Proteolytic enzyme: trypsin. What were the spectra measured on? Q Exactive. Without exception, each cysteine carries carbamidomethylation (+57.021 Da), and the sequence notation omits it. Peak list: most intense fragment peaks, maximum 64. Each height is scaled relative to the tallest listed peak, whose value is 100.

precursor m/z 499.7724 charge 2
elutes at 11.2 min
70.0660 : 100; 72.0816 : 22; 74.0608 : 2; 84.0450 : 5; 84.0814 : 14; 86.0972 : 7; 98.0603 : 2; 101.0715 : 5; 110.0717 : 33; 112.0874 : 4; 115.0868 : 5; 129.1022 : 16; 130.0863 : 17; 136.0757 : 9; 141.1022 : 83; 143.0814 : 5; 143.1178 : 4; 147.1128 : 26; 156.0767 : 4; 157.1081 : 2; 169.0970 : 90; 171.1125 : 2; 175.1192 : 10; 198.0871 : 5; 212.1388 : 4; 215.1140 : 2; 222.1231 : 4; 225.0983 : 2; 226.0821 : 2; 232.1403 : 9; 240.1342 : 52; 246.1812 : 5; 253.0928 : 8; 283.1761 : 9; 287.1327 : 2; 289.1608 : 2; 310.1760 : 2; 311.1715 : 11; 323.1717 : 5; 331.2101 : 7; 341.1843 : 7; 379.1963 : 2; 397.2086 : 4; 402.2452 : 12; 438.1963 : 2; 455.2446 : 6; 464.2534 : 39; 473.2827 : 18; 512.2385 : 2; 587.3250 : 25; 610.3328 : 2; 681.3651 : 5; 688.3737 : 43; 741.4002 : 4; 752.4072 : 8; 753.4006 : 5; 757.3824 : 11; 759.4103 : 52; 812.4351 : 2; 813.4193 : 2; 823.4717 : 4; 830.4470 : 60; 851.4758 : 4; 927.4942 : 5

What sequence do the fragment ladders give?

Precursor neutral mass is 997.530 Da (m/z 499.7724, charge state 2+).

y series, C-terminal residue first, counted from water plus a proton (19.018):
y1 175.1192: +156.1014 = R
y2 232.1403: +57.0211 = G
y3 331.2101: +99.0698 = V
y4 402.2452: +71.0351 = A
y5 473.2827: +71.0375 = A
y6 587.3250: +114.0423 = N
y7 688.3737: +101.0487 = T
y8 759.4103: +71.0366 = A
y9 830.4470: +71.0367 = A
y10 927.4942: +97.0472 = P
End of the y ladder to MH+: 71.04 = A

b ions in order from the N-terminus, measured from a proton (1.007):
b2 169.0970: +168.0897 = possibly A + P
b3 240.1342: +71.0372 = A
b4 311.1715: +71.0373 = A

Sequence matched: APAATNAAVGR (theoretical mass 997.530 Da).

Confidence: 0.99
Fragment annotation: 70.0660 imm(P), 169.0970 b2, 141.1022 a2, 830.4470 y9, 759.4103 y8, 240.1342 b3, 688.3737 y7, 464.2534 y10++, 587.3250 y6, 72.0816 imm(V), 473.2827 y5, 402.2452 y4, 311.1715 b4, 175.1192 y1, 232.1403 y2, 283.1761 a4, 341.1843 internal PAAT, 331.2101 y3, 455.2446 y10-H2O++, 115.0868 internal AA-CO, 927.4942 y10, 143.0814 internal AA, 222.1231 b3-H2O, 143.1178 internal AV-CO, 112.0874 imm(R-NH3), 212.1388 a3, 741.4002 y8-H2O, 812.4351 y9-H2O, 813.4193 y9-NH3, 171.1125 internal AV, 157.1081 y1-H2O, 215.1140 y2-NH3, 287.1327 internal ATN, 74.0608 imm(T)
Another precursor seems to contribute: RPEVQAAVK, charge 2, m/z 499.29; its peaks: 147.1128 y1, 246.1812 y2, 610.3328 b5, 681.3651 b6, 752.4072 b7, 851.4758 b8